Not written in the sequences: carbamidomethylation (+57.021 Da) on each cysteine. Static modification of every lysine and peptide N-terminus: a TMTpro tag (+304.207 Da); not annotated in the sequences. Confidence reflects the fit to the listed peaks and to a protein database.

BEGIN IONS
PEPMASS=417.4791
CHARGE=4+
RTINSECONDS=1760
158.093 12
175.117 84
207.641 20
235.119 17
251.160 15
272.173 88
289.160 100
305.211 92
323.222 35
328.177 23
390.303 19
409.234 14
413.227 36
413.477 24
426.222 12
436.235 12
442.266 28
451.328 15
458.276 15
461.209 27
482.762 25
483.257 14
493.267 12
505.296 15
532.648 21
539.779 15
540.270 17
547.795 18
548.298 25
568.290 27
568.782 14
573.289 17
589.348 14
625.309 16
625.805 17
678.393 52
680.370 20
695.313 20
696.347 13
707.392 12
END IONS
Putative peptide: LNGNLRPHGDNR (very strong)
Modified residues: only the fixed ones | Elemental formula: C63[13C]7H116N24[15N]2O21 | Theoretical neutral mass: 1665.8984 Da | Precursor mass error: -6.6 ppm | Share of listed intensity explained: 41% | Bond coverage: 9 of 11 | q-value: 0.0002 | Protein match: Transcriptional repressor p66-beta (GATAD2B, Q8WXI9) | Residues: 79-90 | Protein's organism: Homo sapiens
Annotation:
- y1, 175.117
- y2, 289.160
- y4, 461.209
- y6, 695.313
- y7(2+), 426.222
- y8(2+), 482.762
- y9(2+), 539.779
- y10(2+), 568.290
- y11(2+), 625.309
- y1-NH3, 158.093
- a1, 390.303
- precursor-NH3(4+), 413.227
- precursor-NH3(4+) isotope, 413.477
- y11(2+) isotope, 625.805

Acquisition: The study's record names Homo sapiens and Bos taurus. Sample details: strain: Expi293; material: cell line tryptic peptides; treatment: Tris quench. Proteolytic enzyme: trypsin. Run on Orbitrap Ascend, fragmented with HCD.